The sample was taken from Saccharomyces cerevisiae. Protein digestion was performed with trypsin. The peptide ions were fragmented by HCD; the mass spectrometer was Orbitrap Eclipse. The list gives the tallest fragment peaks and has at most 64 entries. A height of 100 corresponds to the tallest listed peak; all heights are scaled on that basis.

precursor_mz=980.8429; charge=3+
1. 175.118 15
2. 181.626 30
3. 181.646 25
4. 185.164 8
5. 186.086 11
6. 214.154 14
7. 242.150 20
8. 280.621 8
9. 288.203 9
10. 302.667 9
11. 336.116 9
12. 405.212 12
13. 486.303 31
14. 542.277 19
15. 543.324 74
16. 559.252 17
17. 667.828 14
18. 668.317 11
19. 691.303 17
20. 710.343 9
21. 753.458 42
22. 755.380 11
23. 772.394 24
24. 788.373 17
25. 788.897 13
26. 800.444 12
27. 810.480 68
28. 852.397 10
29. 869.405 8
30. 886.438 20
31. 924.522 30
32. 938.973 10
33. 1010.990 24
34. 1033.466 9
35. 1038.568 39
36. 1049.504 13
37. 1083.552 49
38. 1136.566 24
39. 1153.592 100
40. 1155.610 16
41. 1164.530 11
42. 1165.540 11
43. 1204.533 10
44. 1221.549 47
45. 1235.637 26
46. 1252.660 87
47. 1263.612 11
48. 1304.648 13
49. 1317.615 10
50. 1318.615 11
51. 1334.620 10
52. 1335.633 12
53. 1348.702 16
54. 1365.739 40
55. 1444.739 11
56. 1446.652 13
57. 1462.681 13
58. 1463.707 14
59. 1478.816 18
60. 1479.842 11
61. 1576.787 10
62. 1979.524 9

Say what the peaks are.
- 175.118: y1
- 288.203: y2
- 486.303: y4
- 543.324: y5
- 753.458: y7
- 810.480: y8
- 924.522: y9
- 1038.568: y10
- 1153.592: y11
- 1252.660: y12
- 1365.739: y13
- 1478.816: y14
- 242.150: b2
- 405.212: b3
- 772.394: b7
- 886.438: b8
- 1049.504: b9
- 1164.530: b10
- 1221.549: b11
- 1334.620: b12
- 1462.681: b13
- 1136.566: y11-17
- 1235.637: y12-17
- 1348.702: y13-17
- 559.252: b5-17
- 755.380: b7-17
- 869.405: b8-17
- 1204.533: b11-17
- 1317.615: b12-17
- 214.154: a2
- 336.116: int YDG
- 1165.540: b10 iso1
- 1318.615: b12-17 iso1
- 1335.633: b12 iso1

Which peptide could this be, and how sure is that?
QLYNGPVNYDGLQLLVDNNGPLGPTLR
P(correct): 0.99
Runners-up: none

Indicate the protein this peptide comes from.
Protein EMP47 (EMP47, P43555), residues 130 to 156.